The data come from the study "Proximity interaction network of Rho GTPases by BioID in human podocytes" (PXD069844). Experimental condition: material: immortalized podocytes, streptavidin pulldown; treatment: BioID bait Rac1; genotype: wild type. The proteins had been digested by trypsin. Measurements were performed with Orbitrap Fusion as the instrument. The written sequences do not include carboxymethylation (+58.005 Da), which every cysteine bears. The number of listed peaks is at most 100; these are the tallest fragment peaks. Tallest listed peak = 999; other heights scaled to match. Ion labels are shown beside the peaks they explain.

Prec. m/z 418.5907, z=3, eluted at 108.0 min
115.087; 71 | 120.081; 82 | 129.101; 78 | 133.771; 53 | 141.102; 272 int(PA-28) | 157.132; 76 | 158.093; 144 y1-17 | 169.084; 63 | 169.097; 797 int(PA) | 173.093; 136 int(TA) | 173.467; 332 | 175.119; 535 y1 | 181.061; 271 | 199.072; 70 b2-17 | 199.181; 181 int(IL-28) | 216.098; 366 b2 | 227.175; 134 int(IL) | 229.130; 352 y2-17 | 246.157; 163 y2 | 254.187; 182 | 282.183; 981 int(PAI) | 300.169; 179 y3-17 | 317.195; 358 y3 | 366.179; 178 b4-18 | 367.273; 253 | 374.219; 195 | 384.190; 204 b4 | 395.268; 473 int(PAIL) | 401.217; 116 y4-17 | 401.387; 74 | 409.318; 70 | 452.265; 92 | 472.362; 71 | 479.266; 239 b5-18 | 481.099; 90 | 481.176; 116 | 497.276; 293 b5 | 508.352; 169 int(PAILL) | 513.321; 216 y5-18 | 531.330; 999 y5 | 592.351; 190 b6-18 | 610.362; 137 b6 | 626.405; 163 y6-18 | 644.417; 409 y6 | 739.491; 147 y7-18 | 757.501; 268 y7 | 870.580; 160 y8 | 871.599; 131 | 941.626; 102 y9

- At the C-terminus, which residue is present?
  It is arginine (R).

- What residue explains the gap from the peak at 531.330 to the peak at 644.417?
  Difference 113.087, in line with leucine or isoleucine (L/I) (residue mass 113.084).

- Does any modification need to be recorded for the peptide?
  Nope.

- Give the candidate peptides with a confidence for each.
  SQPAILLLTAAR (very strong, 99%)

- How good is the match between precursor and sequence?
  m/z calculated: 418.5907. Resulting error: 0.0 ppm.

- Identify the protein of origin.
  Torsin-1A-interacting protein 1 (TOR1AIP1, Q5JTV8), residues 405 to 416.

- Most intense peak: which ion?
  The peak at m/z 531.330 comes from y5, that is, the last 5 residues (LTAAR), charge 1+.